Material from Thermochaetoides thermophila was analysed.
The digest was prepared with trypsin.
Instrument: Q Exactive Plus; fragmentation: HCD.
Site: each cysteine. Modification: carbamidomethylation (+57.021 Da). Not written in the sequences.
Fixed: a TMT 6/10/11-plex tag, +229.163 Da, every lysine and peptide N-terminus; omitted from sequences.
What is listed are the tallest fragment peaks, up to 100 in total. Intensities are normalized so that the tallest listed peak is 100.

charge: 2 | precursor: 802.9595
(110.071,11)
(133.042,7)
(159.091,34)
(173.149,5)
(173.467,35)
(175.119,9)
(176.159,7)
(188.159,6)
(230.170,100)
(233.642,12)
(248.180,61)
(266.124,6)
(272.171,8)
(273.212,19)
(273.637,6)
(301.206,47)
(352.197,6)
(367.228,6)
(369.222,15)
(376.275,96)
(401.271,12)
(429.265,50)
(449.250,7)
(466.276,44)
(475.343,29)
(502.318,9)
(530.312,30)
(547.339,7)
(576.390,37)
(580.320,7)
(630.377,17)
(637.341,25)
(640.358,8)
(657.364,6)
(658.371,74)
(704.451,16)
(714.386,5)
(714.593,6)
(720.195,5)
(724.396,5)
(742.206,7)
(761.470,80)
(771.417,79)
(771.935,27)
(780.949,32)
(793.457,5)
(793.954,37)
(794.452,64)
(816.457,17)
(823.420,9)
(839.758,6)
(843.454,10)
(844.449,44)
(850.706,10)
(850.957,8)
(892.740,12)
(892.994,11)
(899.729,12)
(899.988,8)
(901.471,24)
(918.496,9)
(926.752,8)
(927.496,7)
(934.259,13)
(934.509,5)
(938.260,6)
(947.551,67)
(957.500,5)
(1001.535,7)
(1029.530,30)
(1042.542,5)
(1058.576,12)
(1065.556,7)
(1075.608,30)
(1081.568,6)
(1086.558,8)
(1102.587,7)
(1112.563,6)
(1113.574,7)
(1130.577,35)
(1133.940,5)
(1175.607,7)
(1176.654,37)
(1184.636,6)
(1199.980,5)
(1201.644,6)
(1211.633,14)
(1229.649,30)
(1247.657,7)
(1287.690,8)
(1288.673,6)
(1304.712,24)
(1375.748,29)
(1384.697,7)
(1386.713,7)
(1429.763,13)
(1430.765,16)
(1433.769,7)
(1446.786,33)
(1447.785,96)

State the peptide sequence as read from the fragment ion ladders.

The precursor is at m/z 802.9595, its charge is 2+, and its neutral mass is 1603.904 Da.

y series read C-terminus first; origin at water plus a proton (19.018):
y1 376.275: +357.257 = K(+229.16)
y2 475.343: +99.068 = V
y3 576.390: +101.047 = T
y4 704.451: +128.061 = Q
y5 761.470: +57.019 = G
y6 947.551: +186.081 = W
y7 1075.608: +128.057 = Q
y8 1176.654: +101.046 = T
y9 1304.712: +128.058 = Q
Subtract the last y ion from the whole peptide (MH+): 300.20 = A with the terminal +229.16

b ions: N-terminus first, starting mass one proton (1.007):
b1 301.206: +300.199 = A with the terminal +229.16
b2 429.265: +128.059 = Q
b3 530.312: +101.047 = T
b4 658.371: +128.059 = Q
b5 844.449: +186.078 = W
b6 901.471: +57.022 = G
b7 1029.530: +128.059 = Q
b8 1130.577: +101.047 = T
b9 1229.649: +99.072 = V
Difference between MH+ less water and the last b ion: 357.25 = K(+229.16)

We match the spectrum to AQTQWGQTVK, calculated mass 1603.909 Da.

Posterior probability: 0.99
What each peak is: 376.275 is y1 +K; 475.343 is y2 +V; 576.390 is y3 +T; 704.451 is y4 +Q; 761.470 is y5 +G; 947.551 is y6 +W; 1075.608 is y7 +Q; 1176.654 is y8 +T; 1304.712 is y9 +Q; 301.206 is b1 +A; 429.265 is b2 +Q; 530.312 is b3 +T; 658.371 is b4 +Q; 844.449 is b5 +W; 901.471 is b6 +G; 1029.530 is b7 +Q; 1130.577 is b8 +T; 1229.649 is b9 +V; 1058.576 is y7-NH3; 580.320 is y8-NH3++; 1287.690 is y9-NH3; 640.358 is b4-H2O; 1112.563 is b8-H2O; 1211.633 is b9-H2O; 273.212 is a1; 401.271 is a2; 502.318 is a3; 630.377 is a4; 816.457 is a5; 1001.535 is a7; 1102.587 is a8; 1201.644 is a9; 793.954 is precursor-H2O++; 794.452 is precursor-NH3++; 159.091 is immonium W; 230.170 is tag ion; 1113.574 is b8-H2O isotope